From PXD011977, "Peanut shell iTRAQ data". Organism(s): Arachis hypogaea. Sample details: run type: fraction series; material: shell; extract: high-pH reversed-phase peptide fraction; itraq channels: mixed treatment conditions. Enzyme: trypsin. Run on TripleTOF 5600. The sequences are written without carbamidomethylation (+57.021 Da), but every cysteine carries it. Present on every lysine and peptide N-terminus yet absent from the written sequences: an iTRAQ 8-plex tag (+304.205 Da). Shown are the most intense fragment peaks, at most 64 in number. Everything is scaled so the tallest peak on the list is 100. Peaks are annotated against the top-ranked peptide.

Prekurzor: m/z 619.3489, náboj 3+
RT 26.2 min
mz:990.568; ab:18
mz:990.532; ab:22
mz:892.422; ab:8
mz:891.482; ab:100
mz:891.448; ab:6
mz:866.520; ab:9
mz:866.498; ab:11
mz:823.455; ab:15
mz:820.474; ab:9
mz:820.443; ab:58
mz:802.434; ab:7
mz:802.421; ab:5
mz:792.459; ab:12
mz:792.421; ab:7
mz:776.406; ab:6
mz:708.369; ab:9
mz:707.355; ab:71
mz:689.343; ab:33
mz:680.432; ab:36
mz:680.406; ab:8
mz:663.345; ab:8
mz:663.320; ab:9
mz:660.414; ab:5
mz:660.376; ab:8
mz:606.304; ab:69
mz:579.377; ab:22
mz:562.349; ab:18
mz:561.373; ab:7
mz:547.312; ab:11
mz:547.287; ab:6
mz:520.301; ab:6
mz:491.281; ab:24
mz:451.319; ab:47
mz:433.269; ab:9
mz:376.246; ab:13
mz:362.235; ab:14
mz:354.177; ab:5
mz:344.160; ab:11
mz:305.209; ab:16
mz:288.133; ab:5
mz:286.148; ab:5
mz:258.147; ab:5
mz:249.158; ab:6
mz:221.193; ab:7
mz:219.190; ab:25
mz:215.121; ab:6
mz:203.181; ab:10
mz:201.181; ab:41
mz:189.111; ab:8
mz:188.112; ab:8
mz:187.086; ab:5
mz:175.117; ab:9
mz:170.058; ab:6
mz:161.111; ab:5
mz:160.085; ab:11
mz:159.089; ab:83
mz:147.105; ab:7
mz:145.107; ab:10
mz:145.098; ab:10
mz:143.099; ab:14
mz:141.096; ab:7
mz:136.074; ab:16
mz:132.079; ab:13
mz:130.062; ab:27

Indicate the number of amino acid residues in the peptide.
It contains 11 residues.

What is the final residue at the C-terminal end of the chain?
It is lysine (K).

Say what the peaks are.
y1: 451.319
y2: 579.377
y3: 680.432
y4: 866.498
b1: 362.235
b2: 491.281
b3: 606.304
b4: 707.355
b5: 820.443
b6: 891.482
b7: 990.532
y2-NH3: 562.349
b4-H2O: 689.343
b5-H2O: 802.421
internal-WT: 288.133
imm. W: 159.089

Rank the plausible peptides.
  GEDTLAVWTQK (prob. 99%)

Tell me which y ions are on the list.
y1, y2, y3 and y4.

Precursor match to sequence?
Calculation gives m/z 619.3506, hence an error of -2.8 ppm.

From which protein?
Amine oxidase (Ahy_B01g055824, A0A445AXA0), residues 599 to 609.

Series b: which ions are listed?
b1, b2, b3, b4, b5, b6 and b7.